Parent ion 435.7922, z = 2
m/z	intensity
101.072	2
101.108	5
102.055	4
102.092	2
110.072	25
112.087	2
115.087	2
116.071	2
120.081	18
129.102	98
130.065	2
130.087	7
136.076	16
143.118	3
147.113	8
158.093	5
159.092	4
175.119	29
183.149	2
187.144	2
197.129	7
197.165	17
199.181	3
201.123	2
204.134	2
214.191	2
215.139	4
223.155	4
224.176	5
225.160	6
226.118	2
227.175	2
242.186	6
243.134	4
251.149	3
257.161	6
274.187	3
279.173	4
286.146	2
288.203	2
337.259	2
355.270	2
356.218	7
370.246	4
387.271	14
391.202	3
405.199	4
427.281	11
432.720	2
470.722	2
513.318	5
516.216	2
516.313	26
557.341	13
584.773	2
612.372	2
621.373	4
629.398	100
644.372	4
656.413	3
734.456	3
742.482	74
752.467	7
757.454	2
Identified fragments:
m/z 175.119: y1 +R
m/z 274.187: y2 +V
m/z 387.271: y3 +L
m/z 516.313: y4 +E
m/z 629.398: y5 +L
m/z 742.482: y6 +L
m/z 242.186: b2 +KL
m/z 355.270: b3 +L
m/z 158.093: y1-NH3
m/z 257.161: y2-NH3
m/z 370.246: y3-NH3
m/z 612.372: y5-NH3
m/z 224.176: b2-H2O
m/z 225.160: b2-NH3
m/z 337.259: b3-H2O
m/z 101.108: a1
m/z 214.191: a2
m/z 427.281: precursor-NH3²⁺
m/z 199.181: internal-LL-CO
m/z 215.139: internal-LE-CO
m/z 227.175: internal-LL
m/z 243.134: internal-LE
m/z 356.218: internal-LLE
m/z 102.055: immonium E
m/z 112.087: immonium R-NH3
Rank 1: KLLELVR
Estimated confidence: 99%
Mods: none | Molecular formula: C40H75N11O10 | Calculated monoisotopic mass: 869.5698 Da | Intensity explained: 53% | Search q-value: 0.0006 | Protein's organism: Mus musculus | Order taken from the database: none

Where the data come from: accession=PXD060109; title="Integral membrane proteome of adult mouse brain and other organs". The origin of the sample is Mus musculus. Recorded for this sample: genotype: wild type; material: spleen; extract: integral membrane fraction (carbonate-extracted); time: adult. Protease for the digest: trypsin.